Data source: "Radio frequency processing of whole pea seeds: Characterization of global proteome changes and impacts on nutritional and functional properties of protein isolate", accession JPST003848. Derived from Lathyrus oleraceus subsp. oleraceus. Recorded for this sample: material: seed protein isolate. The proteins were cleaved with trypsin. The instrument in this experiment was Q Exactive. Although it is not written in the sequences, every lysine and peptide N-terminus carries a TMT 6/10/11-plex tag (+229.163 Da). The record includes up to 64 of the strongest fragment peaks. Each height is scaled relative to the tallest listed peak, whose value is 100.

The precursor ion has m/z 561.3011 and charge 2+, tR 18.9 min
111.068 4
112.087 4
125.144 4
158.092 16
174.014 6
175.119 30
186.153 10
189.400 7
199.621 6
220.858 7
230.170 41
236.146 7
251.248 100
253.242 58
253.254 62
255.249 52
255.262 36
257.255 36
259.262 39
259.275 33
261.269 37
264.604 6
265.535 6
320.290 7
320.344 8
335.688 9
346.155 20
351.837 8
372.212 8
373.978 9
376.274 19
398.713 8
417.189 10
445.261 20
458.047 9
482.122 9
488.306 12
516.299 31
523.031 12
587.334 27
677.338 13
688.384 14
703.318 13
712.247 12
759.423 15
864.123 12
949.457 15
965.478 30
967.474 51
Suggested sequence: GSAAATAGMR, 99%
Modified residues: only the fixed ones | Theoretical neutral mass: 1120.5862 Da | Share of listed intensity explained: 25% | Backbone bonds with an ion: 6 of 9 | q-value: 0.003 | Precursor neutral mass: 1120.588 Da
Assigned peaks: tag ion (230.170), b4 (516.299), y1 (175.119), b5 (587.334), b3 (445.261), y3-17 (346.155), y1-17 (158.092), b7 (759.423), b6 (688.384), y7 (677.338), a4 (488.306), y4-17 (417.189), immonium R-17 (112.087)